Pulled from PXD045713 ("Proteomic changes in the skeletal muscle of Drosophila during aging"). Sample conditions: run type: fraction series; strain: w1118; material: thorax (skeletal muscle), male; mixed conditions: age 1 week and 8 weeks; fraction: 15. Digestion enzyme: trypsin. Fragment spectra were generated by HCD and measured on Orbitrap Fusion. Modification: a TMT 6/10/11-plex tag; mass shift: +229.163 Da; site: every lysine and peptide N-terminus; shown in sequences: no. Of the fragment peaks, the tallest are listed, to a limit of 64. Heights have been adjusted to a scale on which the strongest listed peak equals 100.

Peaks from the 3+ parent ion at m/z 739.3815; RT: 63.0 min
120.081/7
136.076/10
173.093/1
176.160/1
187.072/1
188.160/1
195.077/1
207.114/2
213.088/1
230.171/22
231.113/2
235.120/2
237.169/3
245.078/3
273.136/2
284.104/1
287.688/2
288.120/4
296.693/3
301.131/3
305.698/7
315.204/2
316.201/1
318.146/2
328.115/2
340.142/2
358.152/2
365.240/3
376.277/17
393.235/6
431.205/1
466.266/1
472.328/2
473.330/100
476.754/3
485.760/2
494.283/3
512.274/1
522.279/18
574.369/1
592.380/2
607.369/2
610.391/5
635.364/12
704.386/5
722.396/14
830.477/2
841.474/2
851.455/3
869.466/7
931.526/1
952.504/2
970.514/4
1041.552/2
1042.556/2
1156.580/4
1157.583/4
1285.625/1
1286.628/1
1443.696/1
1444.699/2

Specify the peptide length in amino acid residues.
The peptide has 15 residues.

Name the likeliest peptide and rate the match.
YEISFTADETGYHPK
Conf.: high

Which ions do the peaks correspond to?
y2	473.33
intact tag	230.17
b2	522.28
y1	376.28
b4	722.40
b3	635.36
imm(Y)	136.08
b5	869.47
imm(F)	120.08
y3^2+	305.70
b1	393.24
b4-18	704.39
y3	610.39
y8-18	1157.58
b6	970.51
b8	1156.58
int TAD	288.12
a2	494.28
a1	365.24
int DE	245.08
b5-18	851.46
int YH	301.13
y2^2+	237.17
b6-18	952.50
a3	607.37
int HP	235.12
int YH-28	273.14
y5	830.48
a5	841.47
y7-18	1042.56
y3-18	592.38
b7	1041.55
b11 M+1	1444.70
int GYH	358.15
y6^2+	466.27
b9 M+1	1286.63
int AD	187.07
int TA	173.09
y6	931.53
b11	1443.70
b9	1285.63

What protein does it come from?
Cuticular protein 65Au, isoform A (Cpr65Au, Q9I7Q5), residues 87 to 101.